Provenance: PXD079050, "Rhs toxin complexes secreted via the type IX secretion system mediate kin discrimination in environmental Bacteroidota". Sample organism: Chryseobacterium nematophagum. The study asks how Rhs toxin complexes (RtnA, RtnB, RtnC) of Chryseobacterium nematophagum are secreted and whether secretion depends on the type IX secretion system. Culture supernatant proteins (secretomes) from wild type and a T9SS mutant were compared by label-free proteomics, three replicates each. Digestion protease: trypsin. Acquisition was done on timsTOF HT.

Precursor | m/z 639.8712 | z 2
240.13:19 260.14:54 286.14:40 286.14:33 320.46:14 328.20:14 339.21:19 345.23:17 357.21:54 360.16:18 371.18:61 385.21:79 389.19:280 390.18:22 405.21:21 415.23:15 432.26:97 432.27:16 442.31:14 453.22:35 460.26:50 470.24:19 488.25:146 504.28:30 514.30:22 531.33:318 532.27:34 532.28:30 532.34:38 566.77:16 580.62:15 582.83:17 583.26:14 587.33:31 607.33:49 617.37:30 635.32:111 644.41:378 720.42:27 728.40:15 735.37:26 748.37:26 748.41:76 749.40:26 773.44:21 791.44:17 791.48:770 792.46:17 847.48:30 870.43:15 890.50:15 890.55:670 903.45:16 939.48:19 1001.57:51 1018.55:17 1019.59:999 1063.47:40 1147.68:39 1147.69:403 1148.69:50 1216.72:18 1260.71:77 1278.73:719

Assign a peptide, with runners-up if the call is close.
* MKEVFIVSAVR (99%)

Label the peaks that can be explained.
- y9, 1019.59
- y7, 791.48
- prec, 1278.73
- y8, 890.55
- y6, 644.41
- y5, 531.33
- b3, 389.19
- b4, 488.25
- b5, 635.32
- y4, 432.26
- b6, 748.41
- b3-H2O, 371.18
- internal KEV, 357.21
- b2, 260.14
- y9-H2O, 1001.57
- a4, 460.26
- y10 13C, 1148.69
- a5, 607.33
- y10, 1147.68
- internal KEVF, 504.28
- b7, 847.48
- a6, 720.42
- y5-NH3, 514.30
- b4-H2O, 470.24
- y3, 345.23
- y4-NH3, 415.23

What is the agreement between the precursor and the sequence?
Error in ppm: +8.8 (calculated m/z 639.8656).